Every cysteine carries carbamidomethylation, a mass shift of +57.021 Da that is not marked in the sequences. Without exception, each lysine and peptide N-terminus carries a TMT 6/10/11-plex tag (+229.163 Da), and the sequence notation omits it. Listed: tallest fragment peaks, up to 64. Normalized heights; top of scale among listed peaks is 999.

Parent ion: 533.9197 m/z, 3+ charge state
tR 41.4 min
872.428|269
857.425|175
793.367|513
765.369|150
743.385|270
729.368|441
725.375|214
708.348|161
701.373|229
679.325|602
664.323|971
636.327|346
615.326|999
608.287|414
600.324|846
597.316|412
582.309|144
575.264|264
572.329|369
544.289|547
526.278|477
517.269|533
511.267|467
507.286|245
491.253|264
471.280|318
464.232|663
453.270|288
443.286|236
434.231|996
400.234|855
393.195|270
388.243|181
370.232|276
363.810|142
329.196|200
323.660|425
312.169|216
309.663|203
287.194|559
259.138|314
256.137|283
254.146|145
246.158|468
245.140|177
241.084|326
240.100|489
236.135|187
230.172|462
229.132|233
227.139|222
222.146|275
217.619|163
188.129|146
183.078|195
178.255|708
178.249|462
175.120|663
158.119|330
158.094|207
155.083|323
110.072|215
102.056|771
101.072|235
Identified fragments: 175.120 y1 +R, 246.158 y2 +A, 608.287 y5 +QAM[+31.9898], 679.325 y6 +A, 287.194 b1 +G, 434.231 b2 +M[+15.9949], 664.323 b4 +TE, 793.367 b5 +E, 158.094 y1-NH3, 229.132 y2-NH3, 370.232 b2-CH4SO, 471.280 b3-CH4SO, 517.269 b3-H2O, 600.324 b4-CH4SO, 729.368 b5-CH4SO, 857.425 b6-CH4SO, 507.286 a3, 636.327 a4, 765.369 a5, 101.072 immonium Q, 102.056 immonium E, 230.172 intact tag
Top hit: GM[+15.9949]TEEQAQAM[+31.9898]AR
Chance of being right: 85%
Alternative assignments: n/a
Mods: oxidation on M2 and dioxidation on M10; Bond coverage: 8 of 11; Taxon: Desulfitobacterium hafniense; Precursor neutral mass: 1598.737 Da; Residues the ladder does not order: T3-E4, Q8-M10

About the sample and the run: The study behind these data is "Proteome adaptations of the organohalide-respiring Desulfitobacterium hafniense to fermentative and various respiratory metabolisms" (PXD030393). The specimen is from Desulfitobacterium hafniense DCB-2. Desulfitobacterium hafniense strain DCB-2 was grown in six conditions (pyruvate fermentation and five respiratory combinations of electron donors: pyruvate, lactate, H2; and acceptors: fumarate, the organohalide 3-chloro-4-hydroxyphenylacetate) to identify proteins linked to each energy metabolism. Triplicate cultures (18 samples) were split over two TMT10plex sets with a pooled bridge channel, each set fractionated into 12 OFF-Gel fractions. Recorded for this sample: strain: DCB-2; material: cells; extract: OFF-Gel peptide fraction; fraction: 02. Digestion protease: trypsin. Peptides were fragmented with HCD and the spectra were recorded on Orbitrap Fusion Lumos.